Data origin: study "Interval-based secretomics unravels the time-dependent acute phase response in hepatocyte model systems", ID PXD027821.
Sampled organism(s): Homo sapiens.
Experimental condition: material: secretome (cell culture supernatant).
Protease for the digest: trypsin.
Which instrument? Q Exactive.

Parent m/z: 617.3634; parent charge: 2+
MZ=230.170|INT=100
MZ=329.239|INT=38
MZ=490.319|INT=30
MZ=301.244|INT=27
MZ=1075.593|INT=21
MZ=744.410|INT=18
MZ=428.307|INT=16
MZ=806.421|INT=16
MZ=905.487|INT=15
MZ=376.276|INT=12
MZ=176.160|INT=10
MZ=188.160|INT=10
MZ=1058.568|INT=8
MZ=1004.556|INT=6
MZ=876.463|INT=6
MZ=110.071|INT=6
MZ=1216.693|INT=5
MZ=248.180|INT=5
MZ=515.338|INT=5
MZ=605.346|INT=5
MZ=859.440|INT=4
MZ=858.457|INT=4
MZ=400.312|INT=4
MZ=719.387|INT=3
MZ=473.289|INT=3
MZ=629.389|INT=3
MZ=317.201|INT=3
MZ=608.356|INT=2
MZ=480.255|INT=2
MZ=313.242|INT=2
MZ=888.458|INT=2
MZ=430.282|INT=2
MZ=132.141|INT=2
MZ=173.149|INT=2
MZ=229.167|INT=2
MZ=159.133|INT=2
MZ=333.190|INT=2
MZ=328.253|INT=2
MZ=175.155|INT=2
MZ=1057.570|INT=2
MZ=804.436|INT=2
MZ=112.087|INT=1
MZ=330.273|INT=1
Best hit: [TMT6plex]-VVSNDNK[TMT6plex] [firm, 99%]
Modified residues: a TMT 6/10/11-plex tag on the N-terminus and a TMT 6/10/11-plex tag on K7; Intensity explained: 73%; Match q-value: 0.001; Source protein: Protocadherin beta-12 (PCDHB12, Q9Y5F1); Organism: Homo sapiens; Measured neutral mass: 1232.712 Da
Peak annotations: 376.276: y_1, 490.319: y_2, 605.346: y_3, 719.387: y_4, 806.421: y_5, 905.487: y_6, 329.239: b_1, 428.307: b_2, 515.338: b_3, 744.410: b_5, 858.457: b_6, 473.289: y_2-NH3, 888.458: y_6-NH3, 301.244: a_1, 400.312: a_2, 608.356: precursor-H2O 2+, 230.170: cleaved tag